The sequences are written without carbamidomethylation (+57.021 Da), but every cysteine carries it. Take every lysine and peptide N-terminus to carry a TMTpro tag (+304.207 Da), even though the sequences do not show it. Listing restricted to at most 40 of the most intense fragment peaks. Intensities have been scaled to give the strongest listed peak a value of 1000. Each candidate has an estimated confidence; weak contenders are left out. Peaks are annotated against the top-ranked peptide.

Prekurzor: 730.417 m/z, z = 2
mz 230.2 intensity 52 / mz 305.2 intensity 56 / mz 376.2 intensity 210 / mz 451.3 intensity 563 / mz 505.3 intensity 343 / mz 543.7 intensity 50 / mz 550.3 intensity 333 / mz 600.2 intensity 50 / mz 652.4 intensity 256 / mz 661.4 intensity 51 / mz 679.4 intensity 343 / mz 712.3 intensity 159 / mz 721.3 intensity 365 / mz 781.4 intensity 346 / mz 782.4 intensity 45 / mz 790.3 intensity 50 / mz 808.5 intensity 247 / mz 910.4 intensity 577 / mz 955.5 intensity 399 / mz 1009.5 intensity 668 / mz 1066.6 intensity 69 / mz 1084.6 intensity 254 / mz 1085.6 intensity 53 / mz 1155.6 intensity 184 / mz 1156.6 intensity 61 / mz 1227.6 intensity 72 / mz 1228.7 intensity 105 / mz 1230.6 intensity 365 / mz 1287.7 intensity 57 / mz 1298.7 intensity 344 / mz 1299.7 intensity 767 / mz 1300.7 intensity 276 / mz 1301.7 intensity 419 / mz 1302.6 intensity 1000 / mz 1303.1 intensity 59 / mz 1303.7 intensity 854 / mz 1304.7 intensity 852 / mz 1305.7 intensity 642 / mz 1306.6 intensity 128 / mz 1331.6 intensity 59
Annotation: 451.3 (y1 +K), 550.3 (y2 +V), 679.4 (y3 +E), 808.5 (y4 +E), 955.5 (y5 +F), 1084.6 (y6 +E), 376.2 (b1 +A), 505.3 (b2 +E), 652.4 (b3 +F), 781.4 (b4 +E), 910.4 (b5 +E), 1009.5 (b6 +V), 661.4 (y3-18), 790.3 (y4-18), 1066.6 (y6-18), 721.3 (precursor-18^2+), 782.4 (b4 iso1), 1085.6 (y6 iso1)
Sequences that fit:
  AEFEEVK (firm, 99%)
Mods: only the fixed ones
Chemical formula: C54[13C]14H108N10[15N]4O20
Bond coverage: 6 of 6
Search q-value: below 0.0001
Stretches of unproven order: none

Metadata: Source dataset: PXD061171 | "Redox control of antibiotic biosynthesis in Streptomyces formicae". Material from Streptomyces formicae was analysed. Experimental condition: material: whole-cell biomass; medium: SFM agar; time: 5 days growth. enzyme=trypsin. Note that the data were acquired on Orbitrap Eclipse with CID fragmentation. The fragment scans are low resolution (about ±0.5 m/z).